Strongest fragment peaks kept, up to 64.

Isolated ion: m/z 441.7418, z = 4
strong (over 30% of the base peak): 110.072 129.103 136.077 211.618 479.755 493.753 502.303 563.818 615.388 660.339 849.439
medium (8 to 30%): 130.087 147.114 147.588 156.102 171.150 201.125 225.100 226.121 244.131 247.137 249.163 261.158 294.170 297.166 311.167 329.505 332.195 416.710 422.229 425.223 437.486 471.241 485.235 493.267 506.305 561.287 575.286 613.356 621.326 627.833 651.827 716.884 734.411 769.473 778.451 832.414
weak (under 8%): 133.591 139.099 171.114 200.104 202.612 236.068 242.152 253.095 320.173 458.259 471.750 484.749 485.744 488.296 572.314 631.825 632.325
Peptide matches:
#1 RHQAQIDHYLGLANK | 99%
Chemical formula: C77H122N26O22; Calculated monoisotopic mass: 1762.9227 Da; Mass error: +8.7 ppm; Share of listed intensity explained: 79%; Cleavages seen: 13 of 14; Protein's organism: Homo sapiens; Measured neutral mass: 1762.938 Da
Annotated peaks: 147.114 = y1 | 261.158 = y2 | 332.195 = y3 | 502.303 = y5 | 615.388 = y6 | 778.451 = y7 | 458.259 = y8(2+) | 572.314 = y10(2+) | 294.170 = b2 | 147.588 = b2(2+) | 422.229 = b3 | 211.618 = b3(2+) | 493.267 = b4 | 247.137 = b4(2+) | 621.326 = b5 | 311.167 = b5(2+) | 734.411 = b6 | 849.439 = b7 | 425.223 = b7(2+) | 493.753 = b8(2+) | 329.505 = b8(3+) | 575.286 = b9(2+) | 631.825 = b10(2+) | 660.339 = b11(2+) | 716.884 = b12(2+) | 129.103 = y1-18 | 130.087 = y1-17 | 244.131 = y2-17 | 627.833 = y11-17(2+) | 202.612 = b3-18(2+) | 832.414 = b7-17 | 416.710 = b7-17(2+) | 484.749 = b8-18(2+) | 485.235 = b8-17(2+) | 651.827 = b11-17(2+) | 437.486 = parent-17(4+) | 171.114 = int(LG) | 200.104 = int(QA) | 225.100 = int(DH-28) | 242.152 = int(QI) | 253.095 = int(DH) | 471.241 = int(HYLG) | 110.072 = imm H | 136.077 = imm Y | 632.325 = b10(2+) 13C

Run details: The sample derives from Homo sapiens. Fragmentation technique: HCD.